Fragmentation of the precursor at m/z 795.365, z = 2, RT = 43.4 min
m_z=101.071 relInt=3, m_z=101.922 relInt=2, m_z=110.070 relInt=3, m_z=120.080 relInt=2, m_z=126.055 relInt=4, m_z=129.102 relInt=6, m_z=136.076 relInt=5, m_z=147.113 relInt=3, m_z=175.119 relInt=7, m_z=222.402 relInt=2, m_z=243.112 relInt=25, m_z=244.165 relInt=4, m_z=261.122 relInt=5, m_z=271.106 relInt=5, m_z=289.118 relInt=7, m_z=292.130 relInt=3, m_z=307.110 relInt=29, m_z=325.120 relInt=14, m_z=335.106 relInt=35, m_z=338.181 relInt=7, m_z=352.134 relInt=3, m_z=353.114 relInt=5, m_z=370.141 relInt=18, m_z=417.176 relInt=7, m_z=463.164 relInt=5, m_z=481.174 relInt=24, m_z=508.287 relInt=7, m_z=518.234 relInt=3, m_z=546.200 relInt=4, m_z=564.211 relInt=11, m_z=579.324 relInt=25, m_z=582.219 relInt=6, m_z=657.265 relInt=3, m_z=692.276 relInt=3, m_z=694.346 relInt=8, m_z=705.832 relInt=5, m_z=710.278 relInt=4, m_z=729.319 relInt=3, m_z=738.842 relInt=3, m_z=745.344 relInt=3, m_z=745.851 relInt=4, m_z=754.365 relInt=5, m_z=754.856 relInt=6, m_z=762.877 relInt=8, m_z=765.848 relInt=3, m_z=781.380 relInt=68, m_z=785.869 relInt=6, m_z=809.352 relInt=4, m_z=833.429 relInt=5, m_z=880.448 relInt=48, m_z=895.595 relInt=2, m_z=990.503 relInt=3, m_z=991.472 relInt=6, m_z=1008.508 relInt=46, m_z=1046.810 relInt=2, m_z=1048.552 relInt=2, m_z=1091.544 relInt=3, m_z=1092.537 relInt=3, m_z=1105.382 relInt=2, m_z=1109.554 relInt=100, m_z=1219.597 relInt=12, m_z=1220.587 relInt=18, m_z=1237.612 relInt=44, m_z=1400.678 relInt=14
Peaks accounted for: 175.12 [y1 +R] | 338.18 [y2 +Y] | 508.29 [y4 +GL] | 579.32 [y5 +A] | 694.35 [y6 +D] | 781.38 [y7 +S] | 880.45 [y8 +V] | 1008.51 [y9 +Q] | 1109.55 [y10 +T] | 1237.61 [y11 +Q] | 1400.68 [y12 +Y] | 353.11 [b2 +[+42.0106]-M[+15.9949]Y] | 481.17 [b3 +Q] | 582.22 [b4 +T] | 710.28 [b5 +Q] | 809.35 [b6 +V] | 990.50 [y9-H2O] | 991.47 [y9-NH3] | 1091.54 [y10-H2O] | 1092.54 [y10-NH3] | 1219.60 [y11-H2O] | 1220.59 [y11-NH3] | 289.12 [b2-CH4SO] | 335.11 [b2-H2O] | 417.18 [b3-CH4SO] | 463.16 [b3-H2O] | 564.21 [b4-H2O] | 692.28 [b5-H2O] | 745.34 [b6-CH4SO] | 325.12 [a2] | 292.13 [internal YQ] | 101.07 [immonium Q] | 136.08 [immonium Y]
Best match: [+42.0106]-M[+15.9949]YQTQVSDAGLYR (confidence 0.99)
Modified residues: acetylation on the N-terminus and oxidation on M1; Calculated monoisotopic mass: 1588.7192 Da; Explained intensity: 76%; Bond coverage: 11 of 12; Precursor neutral mass: 1588.715 Da; Residues the ladder does not order: G10-L11

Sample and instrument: Sample source (organism): Homo sapiens. The digestion used trypsin. The fragments were produced by HCD.